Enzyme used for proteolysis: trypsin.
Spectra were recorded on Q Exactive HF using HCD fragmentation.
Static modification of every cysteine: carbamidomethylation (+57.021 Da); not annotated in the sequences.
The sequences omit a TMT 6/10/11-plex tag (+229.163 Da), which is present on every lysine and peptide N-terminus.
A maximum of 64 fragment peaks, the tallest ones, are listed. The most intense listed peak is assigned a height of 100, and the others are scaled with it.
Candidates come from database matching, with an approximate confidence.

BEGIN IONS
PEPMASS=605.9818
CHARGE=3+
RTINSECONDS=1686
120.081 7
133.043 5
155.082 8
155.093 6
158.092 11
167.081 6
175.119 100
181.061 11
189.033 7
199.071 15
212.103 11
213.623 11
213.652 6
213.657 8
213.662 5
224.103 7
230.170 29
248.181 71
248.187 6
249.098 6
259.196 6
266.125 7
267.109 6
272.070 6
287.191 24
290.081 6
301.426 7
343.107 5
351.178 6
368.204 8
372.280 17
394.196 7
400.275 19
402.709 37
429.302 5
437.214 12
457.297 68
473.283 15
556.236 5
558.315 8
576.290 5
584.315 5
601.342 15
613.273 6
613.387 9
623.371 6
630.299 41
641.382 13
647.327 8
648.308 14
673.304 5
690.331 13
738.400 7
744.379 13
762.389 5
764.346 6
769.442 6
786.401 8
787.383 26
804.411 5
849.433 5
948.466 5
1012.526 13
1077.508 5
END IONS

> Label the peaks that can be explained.
mz,ion
175.119,y1 +R
437.214,y3 +FD
804.411,y6 +PNR
402.709,y6++
287.191,b1 +G
400.275,b2 +L
457.297,b3 +G
641.382,b5 +PS
769.442,b6 +Q
1012.526,b8 +QD
158.092,y1-NH3
576.290,y4-NH3
690.331,y5-NH3
786.401,y6-H2O
787.383,y6-NH3
394.196,y6-NH3++
623.371,b5-H2O
259.196,a1
372.280,a2
429.302,a3
613.387,a5
155.082,int. GP
212.103,int. PN
368.204,int. PNR
556.236,int. PSQQD
630.299,int. PNRFD
120.081,immonium F
230.170,intact tag

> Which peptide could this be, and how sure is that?
- GLGPSQQDPNRFDR, 0.99

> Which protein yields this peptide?
Transient receptor potential cation channel subfamily V member 2 (Trpv2, Q9WTR1), residues 59 to 72.

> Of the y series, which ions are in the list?
y1, y3 and y6.

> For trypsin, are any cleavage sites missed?
Yes, 1: after R11.

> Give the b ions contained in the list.
b1, b2, b3, b5, b6 and b8.